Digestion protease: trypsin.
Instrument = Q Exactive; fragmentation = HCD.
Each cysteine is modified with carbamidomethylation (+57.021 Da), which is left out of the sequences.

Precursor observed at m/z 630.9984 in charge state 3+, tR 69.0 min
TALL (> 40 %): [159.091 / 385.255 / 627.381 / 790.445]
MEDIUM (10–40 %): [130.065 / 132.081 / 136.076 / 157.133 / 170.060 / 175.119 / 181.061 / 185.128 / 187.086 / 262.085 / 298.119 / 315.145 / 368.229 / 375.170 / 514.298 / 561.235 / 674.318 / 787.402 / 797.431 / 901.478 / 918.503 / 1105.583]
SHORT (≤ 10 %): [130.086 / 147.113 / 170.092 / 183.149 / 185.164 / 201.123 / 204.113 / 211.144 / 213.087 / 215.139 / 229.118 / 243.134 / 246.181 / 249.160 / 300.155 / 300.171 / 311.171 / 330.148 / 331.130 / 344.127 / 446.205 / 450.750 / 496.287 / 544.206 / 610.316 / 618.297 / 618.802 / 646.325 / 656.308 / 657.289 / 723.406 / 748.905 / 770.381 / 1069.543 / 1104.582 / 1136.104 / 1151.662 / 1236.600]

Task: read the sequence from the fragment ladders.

The precursor at m/z 630.9984 with charge 3+ has a neutral mass of 1889.973 Da.

y ions read from the C-terminal end; the starting point is water plus a proton (19.018):
y1 175.119: +156.101 = R
y3 385.255: +210.136 = tentatively L/I + P, order unknown
y4 514.298: +129.043 = E
y5 627.381: +113.083 = L/I
y6 790.445: +163.064 = Y
y7 918.503: +128.058 = Q
y8 1104.582: +186.079 = W
From the final y ion to the full peptide (MH+): 786.40 = a stretch of undetermined residues

We read the b series from the N-terminus, starting from a proton (1.007):
b2 262.085: +261.078 = tentatively C(+57.02) + T, or M(+15.99) + N, order unknown
b3 375.170: +113.085 = L/I
b4 446.205: +71.035 = A
b5 561.235: +115.030 = D
b6 674.318: +113.083 = L/I
b7 787.402: +113.084 = L/I

Reading, N- to C-terminus: <261.078>LADLLWQYLE<210.136>R (unresolved stretches are given as masses). L is written for L/I.

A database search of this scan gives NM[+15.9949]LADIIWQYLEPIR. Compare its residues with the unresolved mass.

261.078: NM[+15.9949], 261.078 by calculation
210.136: PI, 210.137 by calculation
Calculated mass 1889.971 Da; observed 1889.973 Da.

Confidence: 99%
Peak labels:
* 136.076 = imm Y
* 157.133 = int. LA-28
* 159.091 = imm W
* 175.119 = y1
* 183.149 = int. PI-28
* 185.128 = int. LA
* 201.123 = int. DI-28
* 211.144 = int. PI
* 215.139 = int. LE-28
* 229.118 = int. DI
* 243.134 = int. LE
* 262.085 = b2
* 300.155 = int. LAD
* 300.171 = int. IW
* 311.171 = b3-64
* 315.145 = int. WQ
* 368.229 = y3-17
* 375.170 = b3
* 385.255 = y3
* 446.205 = b4
* 450.750 = y7-18^2
* 496.287 = y4-18
* 514.298 = y4
* 544.206 = b5-17
* 561.235 = b5
* 610.316 = b6-64
* 627.381 = y5
* 646.325 = a6
* 656.308 = b6-18
* 657.289 = b6-17
* 674.318 = b6
* 723.406 = b7-64
* 770.381 = b7-17
* 787.402 = b7
* 790.445 = y6
* 901.478 = y7-17
* 918.503 = y7
* 1104.582 = y8
* 1105.583 = y8 M+1